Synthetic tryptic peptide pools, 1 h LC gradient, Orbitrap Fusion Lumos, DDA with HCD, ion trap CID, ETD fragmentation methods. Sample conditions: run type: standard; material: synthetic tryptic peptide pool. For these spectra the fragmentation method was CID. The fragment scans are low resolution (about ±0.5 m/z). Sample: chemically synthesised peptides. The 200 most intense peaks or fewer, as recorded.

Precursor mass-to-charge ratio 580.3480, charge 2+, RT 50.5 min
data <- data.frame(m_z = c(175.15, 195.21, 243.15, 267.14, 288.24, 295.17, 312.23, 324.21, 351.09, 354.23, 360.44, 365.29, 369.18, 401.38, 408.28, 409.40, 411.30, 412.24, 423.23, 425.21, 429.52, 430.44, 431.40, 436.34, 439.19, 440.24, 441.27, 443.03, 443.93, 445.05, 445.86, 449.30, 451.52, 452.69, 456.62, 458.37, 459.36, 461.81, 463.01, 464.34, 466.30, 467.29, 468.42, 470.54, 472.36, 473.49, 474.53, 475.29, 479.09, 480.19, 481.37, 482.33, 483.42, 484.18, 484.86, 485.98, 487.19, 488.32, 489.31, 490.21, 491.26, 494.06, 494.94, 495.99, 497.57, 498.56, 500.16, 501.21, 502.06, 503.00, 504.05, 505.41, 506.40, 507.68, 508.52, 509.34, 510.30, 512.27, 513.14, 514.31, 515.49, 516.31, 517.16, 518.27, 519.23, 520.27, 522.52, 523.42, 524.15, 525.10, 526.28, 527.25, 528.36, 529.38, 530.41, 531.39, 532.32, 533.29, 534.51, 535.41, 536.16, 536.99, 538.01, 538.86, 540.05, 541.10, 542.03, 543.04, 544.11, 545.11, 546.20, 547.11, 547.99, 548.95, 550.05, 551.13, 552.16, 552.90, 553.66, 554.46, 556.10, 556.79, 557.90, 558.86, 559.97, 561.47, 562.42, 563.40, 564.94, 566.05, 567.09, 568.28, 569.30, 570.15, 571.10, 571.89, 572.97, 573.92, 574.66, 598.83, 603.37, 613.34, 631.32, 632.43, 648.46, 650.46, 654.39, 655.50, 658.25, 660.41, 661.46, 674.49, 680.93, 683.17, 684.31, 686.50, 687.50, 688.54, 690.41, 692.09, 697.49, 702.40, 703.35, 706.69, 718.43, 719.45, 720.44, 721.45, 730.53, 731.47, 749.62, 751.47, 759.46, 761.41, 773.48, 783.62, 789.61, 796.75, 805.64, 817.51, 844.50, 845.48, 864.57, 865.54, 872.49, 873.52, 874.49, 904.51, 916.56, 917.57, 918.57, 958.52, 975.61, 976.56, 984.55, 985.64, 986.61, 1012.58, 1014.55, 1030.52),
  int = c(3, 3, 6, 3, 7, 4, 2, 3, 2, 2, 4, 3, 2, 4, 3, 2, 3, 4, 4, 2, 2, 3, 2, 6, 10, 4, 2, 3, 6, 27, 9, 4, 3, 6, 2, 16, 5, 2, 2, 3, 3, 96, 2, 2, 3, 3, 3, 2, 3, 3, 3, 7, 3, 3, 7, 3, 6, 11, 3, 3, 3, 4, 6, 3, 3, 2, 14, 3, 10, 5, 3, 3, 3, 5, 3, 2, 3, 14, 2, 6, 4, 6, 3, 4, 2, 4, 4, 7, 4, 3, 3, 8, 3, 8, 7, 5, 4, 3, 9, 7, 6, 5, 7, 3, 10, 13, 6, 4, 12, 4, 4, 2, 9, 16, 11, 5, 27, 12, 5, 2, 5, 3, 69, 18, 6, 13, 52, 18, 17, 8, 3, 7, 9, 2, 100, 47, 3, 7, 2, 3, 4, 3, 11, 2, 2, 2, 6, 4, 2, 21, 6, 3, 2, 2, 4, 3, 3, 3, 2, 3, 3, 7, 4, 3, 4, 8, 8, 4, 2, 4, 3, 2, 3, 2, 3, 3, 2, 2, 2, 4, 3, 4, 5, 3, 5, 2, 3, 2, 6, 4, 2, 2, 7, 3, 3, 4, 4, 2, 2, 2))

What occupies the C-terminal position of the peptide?
That is arginine (R).

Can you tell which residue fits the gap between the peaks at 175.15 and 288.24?
Peak-to-peak difference 113.09; matches leucine or isoleucine (L/I), residue mass 113.08.

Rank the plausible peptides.
1. AITTLMAGILR | 0.99

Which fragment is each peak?
175.15 y1, 288.24 y2, 401.38 y3, 458.37 y4, 459.36 y4 isotope, 488.32 y9 2+, 500.16 b5, 501.21 b5 isotope, 512.27 y5-NH3, 513.14 y5-NH3 isotope, 571.10 precursor-H2O 2+, 631.32 b6, 632.43 b6 isotope, 660.41 y6, 661.46 y6 isotope, 702.40 b7, 703.35 b7 isotope, 759.46 b8, 872.49 b9, 873.52 b9 isotope, 985.64 b10

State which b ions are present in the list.
b5, b6, b7, b8, b9 and b10.

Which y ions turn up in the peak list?
y1, y2, y3, y4, y6 and y9.

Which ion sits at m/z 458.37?
That's y4 at m/z 458.37, in other words the last 4 residues (GILR), charge 1+.